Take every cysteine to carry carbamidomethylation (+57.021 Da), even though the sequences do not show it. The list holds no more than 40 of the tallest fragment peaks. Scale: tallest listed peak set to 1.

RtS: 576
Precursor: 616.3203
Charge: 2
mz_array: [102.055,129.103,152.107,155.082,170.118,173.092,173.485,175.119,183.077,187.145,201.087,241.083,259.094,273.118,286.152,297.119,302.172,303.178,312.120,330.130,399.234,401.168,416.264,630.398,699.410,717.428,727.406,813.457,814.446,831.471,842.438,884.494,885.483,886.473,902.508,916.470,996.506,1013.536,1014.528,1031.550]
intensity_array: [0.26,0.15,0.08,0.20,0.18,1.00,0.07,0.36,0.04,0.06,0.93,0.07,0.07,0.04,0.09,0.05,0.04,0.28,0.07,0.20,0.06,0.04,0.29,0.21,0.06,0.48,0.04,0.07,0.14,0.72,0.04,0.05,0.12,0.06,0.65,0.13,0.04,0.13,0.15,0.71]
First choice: AEEANSK[hydroxyisobutyryl]LQR
Assignment confidence: probable, 90%
Close rivals: none found
Modified residues: hydroxyisobutyrylation on K7 | Calculated monoisotopic mass: 1230.6204 Da | Mass error: +4.6 ppm | Backbone bonds with an ion: 8 of 9 | Order taken from the database: A1-E2
Assignments:
102.055: imm. E
173.092: a2
175.119: y1
183.077: b2-H2O
201.087: b2
241.083: EE-H2O internal
259.094: EE internal
273.118: ANS internal
286.152: y2-NH3
302.172: SK[hydroxyisobutyryl] internal
303.178: y2
312.120: b3-H2O
330.130: b3
399.234: y3-NH3
401.168: b4
416.264: y3
630.398: y4
717.428: y5
813.457: y6-H2O
814.446: y6-NH3
831.471: y6
884.494: y7-H2O
885.483: y7-NH3
902.508: y7
1013.536: y8-H2O
1014.528: y8-NH3
1031.550: y8

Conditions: Taxon: Mus musculus. Peptides were produced with trypsin as the protease. Instrument = Q Exactive Plus; fragmentation = HCD.